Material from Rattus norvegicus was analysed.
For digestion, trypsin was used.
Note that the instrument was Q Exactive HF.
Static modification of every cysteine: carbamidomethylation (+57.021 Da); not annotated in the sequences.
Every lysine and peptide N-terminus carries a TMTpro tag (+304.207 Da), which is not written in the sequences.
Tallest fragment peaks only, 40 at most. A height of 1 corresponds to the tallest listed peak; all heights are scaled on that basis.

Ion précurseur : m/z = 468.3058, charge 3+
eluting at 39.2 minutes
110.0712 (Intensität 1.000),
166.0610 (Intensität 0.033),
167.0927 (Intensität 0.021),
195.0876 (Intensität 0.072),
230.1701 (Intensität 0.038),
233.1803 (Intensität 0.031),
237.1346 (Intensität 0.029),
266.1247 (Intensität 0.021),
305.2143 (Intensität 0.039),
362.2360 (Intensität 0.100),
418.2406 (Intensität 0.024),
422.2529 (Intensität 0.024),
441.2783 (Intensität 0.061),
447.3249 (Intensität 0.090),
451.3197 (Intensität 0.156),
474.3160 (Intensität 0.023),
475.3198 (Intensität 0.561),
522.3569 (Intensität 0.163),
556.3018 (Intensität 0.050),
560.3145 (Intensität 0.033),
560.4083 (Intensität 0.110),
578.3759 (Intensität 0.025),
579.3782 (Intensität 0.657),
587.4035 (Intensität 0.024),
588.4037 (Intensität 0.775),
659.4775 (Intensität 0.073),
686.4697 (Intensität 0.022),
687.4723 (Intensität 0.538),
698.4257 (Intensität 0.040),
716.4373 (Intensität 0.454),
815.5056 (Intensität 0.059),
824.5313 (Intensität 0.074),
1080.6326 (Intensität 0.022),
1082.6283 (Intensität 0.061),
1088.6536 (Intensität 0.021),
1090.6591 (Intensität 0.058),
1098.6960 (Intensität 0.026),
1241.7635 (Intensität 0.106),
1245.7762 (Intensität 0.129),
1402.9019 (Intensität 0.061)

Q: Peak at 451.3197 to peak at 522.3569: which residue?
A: The separation is 71.0372, consistent with alanine (A) at residue mass 71.0371.

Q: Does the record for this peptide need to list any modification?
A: No, none.

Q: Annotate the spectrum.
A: H immonium = 110.0712; int HG-CO = 167.0927; int HG = 195.0876; int VH = 237.1346; int HGA = 266.1247; whole tag = 305.2143; b1 = 362.2360; b6++ = 441.2783; a2 = 447.3249; y1 = 451.3197; b2 = 475.3198; y2 = 522.3569; a3 = 560.4083; y3 = 579.3782; b3 = 588.4037; a4 = 659.4775; b4 = 687.4723; y4-H2O = 698.4257; y4 = 716.4373; y5 = 815.5056; b5 = 824.5313; parent = 1402.9019

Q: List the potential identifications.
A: GLIVHGAK [high]

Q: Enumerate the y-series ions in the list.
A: y1, y2, y3, y4 and y5.

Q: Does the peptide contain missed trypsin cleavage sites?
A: No.